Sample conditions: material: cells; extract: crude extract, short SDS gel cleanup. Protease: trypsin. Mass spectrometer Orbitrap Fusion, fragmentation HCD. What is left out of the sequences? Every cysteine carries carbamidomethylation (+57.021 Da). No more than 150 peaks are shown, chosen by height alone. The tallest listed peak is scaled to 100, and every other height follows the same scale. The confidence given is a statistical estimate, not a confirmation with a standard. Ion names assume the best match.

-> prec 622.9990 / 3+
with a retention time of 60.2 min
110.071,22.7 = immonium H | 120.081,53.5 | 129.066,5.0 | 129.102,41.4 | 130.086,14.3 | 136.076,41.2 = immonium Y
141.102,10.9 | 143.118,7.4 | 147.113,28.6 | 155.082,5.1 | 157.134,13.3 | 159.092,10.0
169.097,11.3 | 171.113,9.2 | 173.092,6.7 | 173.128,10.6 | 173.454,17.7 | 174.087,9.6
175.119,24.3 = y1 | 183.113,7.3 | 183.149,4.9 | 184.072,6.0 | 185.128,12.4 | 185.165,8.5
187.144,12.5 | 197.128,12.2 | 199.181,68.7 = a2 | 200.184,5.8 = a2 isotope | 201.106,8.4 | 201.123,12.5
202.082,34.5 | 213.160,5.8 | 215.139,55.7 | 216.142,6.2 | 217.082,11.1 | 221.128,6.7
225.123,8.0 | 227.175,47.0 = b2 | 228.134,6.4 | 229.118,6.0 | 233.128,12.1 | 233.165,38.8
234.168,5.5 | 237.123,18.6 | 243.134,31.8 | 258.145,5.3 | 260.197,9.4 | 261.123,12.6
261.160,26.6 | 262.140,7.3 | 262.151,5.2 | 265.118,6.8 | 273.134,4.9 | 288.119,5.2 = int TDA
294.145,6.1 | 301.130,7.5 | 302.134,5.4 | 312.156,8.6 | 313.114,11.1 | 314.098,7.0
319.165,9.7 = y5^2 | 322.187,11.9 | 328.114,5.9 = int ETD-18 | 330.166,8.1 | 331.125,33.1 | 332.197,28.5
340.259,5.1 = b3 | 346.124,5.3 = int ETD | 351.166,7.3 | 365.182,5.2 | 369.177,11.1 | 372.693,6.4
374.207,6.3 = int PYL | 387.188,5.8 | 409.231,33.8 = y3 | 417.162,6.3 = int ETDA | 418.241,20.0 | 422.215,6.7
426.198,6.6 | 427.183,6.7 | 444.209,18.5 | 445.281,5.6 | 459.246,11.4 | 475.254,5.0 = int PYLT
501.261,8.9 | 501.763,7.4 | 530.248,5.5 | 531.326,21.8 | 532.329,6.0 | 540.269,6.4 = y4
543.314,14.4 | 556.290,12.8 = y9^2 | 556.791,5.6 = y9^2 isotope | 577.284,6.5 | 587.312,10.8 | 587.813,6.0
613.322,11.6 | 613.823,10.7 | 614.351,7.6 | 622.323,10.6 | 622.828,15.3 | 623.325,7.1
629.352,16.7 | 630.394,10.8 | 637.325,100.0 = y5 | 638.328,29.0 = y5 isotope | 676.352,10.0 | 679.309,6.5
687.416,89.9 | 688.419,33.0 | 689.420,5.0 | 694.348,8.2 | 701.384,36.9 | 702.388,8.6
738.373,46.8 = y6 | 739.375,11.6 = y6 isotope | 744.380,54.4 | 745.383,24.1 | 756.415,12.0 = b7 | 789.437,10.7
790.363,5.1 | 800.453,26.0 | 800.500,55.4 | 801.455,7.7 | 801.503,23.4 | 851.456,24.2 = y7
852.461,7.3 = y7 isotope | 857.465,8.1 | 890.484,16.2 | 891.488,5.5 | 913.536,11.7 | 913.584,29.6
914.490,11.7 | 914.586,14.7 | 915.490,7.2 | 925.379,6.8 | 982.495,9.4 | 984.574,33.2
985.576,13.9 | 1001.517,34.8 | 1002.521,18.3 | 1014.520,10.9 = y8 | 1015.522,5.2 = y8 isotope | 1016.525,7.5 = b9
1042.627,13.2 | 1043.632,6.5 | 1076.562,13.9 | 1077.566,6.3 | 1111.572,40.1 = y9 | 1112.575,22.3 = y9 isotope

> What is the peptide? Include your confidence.
LLIETDAPYLTPMPHR
Match confidence: 99%
Likely interfering peptide: FLALVSAPEGLK, charge 2, m/z 622.87; its peaks: y1 = 147.113; y2 = 260.197; b2 = 261.160; b3 = 332.197; b4 = 445.281; y5 = 543.314; y6 = 614.351; y7 = 701.384; y8 = 800.453; y9 = 913.536; y10 = 984.574